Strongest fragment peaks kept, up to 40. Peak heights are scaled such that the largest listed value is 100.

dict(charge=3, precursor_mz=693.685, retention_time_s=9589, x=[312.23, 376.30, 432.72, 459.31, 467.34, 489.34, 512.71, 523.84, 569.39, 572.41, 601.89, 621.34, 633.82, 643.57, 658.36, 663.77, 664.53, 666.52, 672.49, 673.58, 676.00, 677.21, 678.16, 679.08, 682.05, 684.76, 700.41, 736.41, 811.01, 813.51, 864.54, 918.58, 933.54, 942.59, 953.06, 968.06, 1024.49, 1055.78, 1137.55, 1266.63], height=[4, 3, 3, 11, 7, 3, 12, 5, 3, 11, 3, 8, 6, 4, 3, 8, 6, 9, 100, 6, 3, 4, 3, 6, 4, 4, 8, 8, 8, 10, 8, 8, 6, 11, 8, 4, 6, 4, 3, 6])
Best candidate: [TMT6plex]-MM[Oxidation]LDQC[Carbamidomethyl]LELQLFHR - 50%; or [TMT6plex]-M[Oxidation]MLDQC[Carbamidomethyl]LELQLFHR - 50%
The doubt is over which residue is modified.
Protein match: Spectrin alpha chain, non-erythrocytic 1 (SPTAN1, Q13813) | Position in protein: 1439-1452 | Neutral mass: 2078.033 Da
Annotated peaks, taking the likeliest candidate: 312.23: y_2, 459.31: y_3, 512.71: b_6(2+), 569.39: b_7(2+), 572.41: y_4, 621.34: b_3, 633.82: b_8(2+), 672.49: y_10(2+), 700.41: y_5, 736.41: b_4, 811.01: b_11(2+), 813.51: y_6, 864.54: b_5, 942.59: y_7, 953.06: b_13(2+), 1024.49: b_6, 1055.78: y_8, 1137.55: b_7, 1266.63: b_8

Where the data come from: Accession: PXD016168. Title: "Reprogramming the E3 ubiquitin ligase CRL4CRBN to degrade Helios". Organism(s): Homo sapiens. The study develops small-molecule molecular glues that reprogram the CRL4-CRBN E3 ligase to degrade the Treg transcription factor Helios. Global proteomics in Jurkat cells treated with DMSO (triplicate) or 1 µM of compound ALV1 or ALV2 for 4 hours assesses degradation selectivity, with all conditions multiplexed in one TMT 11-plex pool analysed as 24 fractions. Sample conditions: run type: fraction series; strain: Jurkat; material: cells; health: T-cell acute lymphoblastic leukemia cell line; time: 4 hours; tmt channels: vehicle (DMSO) x3, ALV1 1 µM, ALV2 1 µM; fraction: 16. Digestion: trypsin. Instrument: Orbitrap Fusion Lumos (fragmentation by CID). Low-resolution MS/MS; allow 0.5 m/z on fragment masses.